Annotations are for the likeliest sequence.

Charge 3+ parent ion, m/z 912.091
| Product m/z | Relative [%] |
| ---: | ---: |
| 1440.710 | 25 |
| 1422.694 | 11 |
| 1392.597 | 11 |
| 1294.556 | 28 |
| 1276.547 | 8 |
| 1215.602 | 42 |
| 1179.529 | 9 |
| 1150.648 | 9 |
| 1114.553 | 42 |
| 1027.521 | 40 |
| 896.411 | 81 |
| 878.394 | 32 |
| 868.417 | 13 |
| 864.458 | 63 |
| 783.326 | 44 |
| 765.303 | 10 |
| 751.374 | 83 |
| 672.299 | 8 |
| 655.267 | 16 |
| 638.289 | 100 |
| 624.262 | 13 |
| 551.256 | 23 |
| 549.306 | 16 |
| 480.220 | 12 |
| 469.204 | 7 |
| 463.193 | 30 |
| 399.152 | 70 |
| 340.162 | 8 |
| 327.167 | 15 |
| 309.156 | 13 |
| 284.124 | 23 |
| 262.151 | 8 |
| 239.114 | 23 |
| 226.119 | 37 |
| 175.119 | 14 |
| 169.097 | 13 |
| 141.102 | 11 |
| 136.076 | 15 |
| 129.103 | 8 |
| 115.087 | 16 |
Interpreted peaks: 175.119 (y1 +R) | 262.151 (y2 +S) | 480.220 (y3 +W[+31.9898]) | 551.256 (y4 +A) | 638.289 (y5 +S) | 751.374 (y6 +I) | 864.458 (y7 +L) | 1027.521 (y8 +Y) | 1114.553 (y9 +S) | 1215.602 (y10 +T) | 1440.710 (y12 +PQ) | 239.114 (b2 +TH) | 340.162 (b3 +T) | 469.204 (b4 +E) | 655.267 (b6 +GE) | 783.326 (b7 +Q) | 896.411 (b8 +L) | 1179.529 (b11 +PAD) | 1294.556 (b12 +D) | 463.193 (y3-17) | 1422.694 (y12-18) | 878.394 (b8-18) | 1276.547 (b12-18) | 868.417 (a8) | 141.102 (internal-PA-28) | 169.097 (internal-PA) | 226.119 (internal-PQ) | 284.124 (internal-PAD) | 309.156 (internal-PQT-18) | 327.167 (internal-PQT) | 399.152 (internal-PADD) | 624.262 (internal-PADDPQ) | 136.076 (immonium Y)
Suggested sequence: THTEGEQLPADDPQTSYLISAW[+31.9898]SR (prob. 90%)
PTMs: dioxidation on W22
Calculated mass: 2733.2518 Da
Explained intensity: 93%
Cleavages seen: 18 of 23
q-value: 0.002
Neutral mass: 2733.251 Da
Stretches of unproven order: T1-H2, G5-E6, P9-D11, P13-Q14

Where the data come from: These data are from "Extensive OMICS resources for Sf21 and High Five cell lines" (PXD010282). The study covers Spodoptera frugiperda and Trichoplusia ni. Conditions of this sample: strain: Sf21; material: cells; extract: tryptic peptides, high pH reversed-phase prefractionated; method: MaxQuant Andromeda peak list, HCD FTMS. The proteins had been digested by trypsin. Fragment peaks have been charge-reduced to 1+ wherever their charge could be determined.